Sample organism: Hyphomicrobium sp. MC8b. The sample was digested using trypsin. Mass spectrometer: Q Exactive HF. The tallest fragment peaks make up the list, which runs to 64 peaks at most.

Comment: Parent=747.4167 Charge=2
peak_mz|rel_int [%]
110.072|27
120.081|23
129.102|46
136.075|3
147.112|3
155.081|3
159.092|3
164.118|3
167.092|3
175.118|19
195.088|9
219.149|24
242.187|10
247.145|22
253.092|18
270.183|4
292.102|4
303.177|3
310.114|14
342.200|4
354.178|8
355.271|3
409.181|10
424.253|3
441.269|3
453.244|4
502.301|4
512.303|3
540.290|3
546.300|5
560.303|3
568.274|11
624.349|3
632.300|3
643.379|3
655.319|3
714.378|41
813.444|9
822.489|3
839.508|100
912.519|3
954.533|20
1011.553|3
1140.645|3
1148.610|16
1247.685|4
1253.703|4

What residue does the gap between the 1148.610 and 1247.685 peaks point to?
The step is 99.075; valine (V) has residue mass 99.068 and matches it.

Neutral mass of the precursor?
Take the m/z, subtract 1.00728, multiply what remains by 2, and you get 1492.819 Da.

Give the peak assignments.
  175.118 y1 +R
  303.177 y3 +GA
  643.379 y6 +NLI
  839.508 y8 +PV
  954.533 y9 +D
  546.300 y10++ +H
  1148.610 y11 +G
  1247.685 y12 +V
  624.349 y12++
  247.145 b2 +VF
  540.290 b5 +VGH
  655.319 b6 +D
  822.489 y8-NH3
  219.149 a2
  167.092 int. GH-CO
  195.088 int. GH
  253.092 int. HD
  310.114 int. GHD
  409.181 int. VGHD
  424.253 int. PVNL
  110.072 imm(H)
  120.081 imm(F)

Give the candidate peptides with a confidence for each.
  VFVGHDPVNLIGAR	99%
Probable second peptide in the scan: IKIEVVVPGAQVDK (2+, m/z 747.95): y1 147.112, b2 242.187, b3 355.271, y5 560.303, y7 714.378, y8 813.444, y9 912.519, y12 1253.703